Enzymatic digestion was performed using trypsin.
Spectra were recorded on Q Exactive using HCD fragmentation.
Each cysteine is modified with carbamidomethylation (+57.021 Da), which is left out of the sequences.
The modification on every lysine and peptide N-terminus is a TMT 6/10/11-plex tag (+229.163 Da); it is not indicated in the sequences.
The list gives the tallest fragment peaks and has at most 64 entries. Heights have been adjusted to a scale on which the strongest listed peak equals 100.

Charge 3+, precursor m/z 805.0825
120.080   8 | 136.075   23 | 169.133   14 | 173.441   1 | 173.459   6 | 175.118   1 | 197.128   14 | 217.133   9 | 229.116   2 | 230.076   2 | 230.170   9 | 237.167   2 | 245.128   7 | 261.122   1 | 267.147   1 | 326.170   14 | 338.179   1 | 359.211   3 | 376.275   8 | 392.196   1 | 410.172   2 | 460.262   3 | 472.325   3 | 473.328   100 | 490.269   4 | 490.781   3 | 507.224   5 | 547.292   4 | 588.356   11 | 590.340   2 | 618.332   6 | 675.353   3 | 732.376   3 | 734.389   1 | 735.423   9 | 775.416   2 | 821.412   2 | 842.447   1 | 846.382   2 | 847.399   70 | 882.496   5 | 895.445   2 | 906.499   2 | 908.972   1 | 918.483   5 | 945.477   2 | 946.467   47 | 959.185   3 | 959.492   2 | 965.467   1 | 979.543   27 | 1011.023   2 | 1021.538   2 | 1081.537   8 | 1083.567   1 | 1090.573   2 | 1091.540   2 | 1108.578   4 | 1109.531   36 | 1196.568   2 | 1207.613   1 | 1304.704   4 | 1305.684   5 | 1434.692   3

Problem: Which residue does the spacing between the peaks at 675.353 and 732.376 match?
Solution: The peaks are 57.023 apart, matching glycine (G) with residue mass 57.021.

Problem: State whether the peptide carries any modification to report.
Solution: Nope.

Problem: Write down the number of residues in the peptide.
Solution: Residue count: 18.

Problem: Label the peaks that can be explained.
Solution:
y1 +K	376.275
y2 +P	473.328
y2++	237.167
y3 +D	588.356
y4 +F	735.423
y5 +F	882.496
y6 +P	979.543
y7 +E	1108.578
y9 +PV	1304.704
y10++ +Y	734.389
b1 +E	359.211
b2 +T	460.262
b3 +S	547.292
b4 +A	618.332
b5 +G	675.353
b6 +G	732.376
b7 +D	847.399
b8 +V	946.467
b9 +Y	1109.531
b12 +PVE	1434.692
y7-H2O	1090.573
y11-NH3++	775.416
a9	1081.537
int(PV-CO)	169.133
int(PV)	197.128
int(PF-CO)	217.133
int(VE)	229.116
int(GGD)	230.076
int(PF)	245.128
int(YP)	261.122
int(PVE)	326.170
int(PFF)	392.196
int(FFD)	410.172
int(PFFD)	507.224
immonium F	120.080
immonium Y	136.075
intact tag	230.170

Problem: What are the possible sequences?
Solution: ETSAGGDVYPVEPFFDPK, probability 99%

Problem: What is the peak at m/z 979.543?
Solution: The ion y6 gives the peak at m/z 979.543; it corresponds to the last 6 residues (PFFDPK), charge 1+.

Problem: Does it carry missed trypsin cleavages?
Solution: None were missed.